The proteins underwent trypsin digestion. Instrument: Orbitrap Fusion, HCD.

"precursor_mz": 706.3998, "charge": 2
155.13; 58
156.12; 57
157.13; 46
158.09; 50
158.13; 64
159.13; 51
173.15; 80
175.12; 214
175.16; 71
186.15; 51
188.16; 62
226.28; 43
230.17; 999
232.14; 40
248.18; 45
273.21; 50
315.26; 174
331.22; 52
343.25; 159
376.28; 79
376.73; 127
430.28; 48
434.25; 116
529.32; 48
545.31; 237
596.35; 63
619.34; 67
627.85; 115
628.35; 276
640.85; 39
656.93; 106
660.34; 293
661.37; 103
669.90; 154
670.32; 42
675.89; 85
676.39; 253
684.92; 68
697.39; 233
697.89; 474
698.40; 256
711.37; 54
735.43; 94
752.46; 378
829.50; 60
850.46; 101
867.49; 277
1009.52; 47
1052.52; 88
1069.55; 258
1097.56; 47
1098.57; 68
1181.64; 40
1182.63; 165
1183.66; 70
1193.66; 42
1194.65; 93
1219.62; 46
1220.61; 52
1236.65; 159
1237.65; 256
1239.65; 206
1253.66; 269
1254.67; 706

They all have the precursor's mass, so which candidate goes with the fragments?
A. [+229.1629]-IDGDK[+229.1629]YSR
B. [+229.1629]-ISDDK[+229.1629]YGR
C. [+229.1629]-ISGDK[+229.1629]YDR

B, which is [+229.1629]-ISDDK[+229.1629]YGR. Tally of matched b and y ions: 4 for A, 11 for B and 5 for C.

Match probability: 0.99
Assigned peaks: 158.09 [y1-NH3] | 175.12 [y1] | 230.17 [whole tag] | 232.14 [y2] | 315.26 [a1] | 343.25 [b1] | 376.73 [y4++] | 430.28 [b2] | 434.25 [y5++] | 545.31 [b3] | 660.34 [b4] | 697.39 [precursor-H2O++] | 697.89 [precursor-NH3++] | 735.43 [y4-NH3] | 752.46 [y4] | 850.46 [y5-NH3] | 867.49 [y5] | 1052.52 [y7-NH3] | 1069.55 [y7]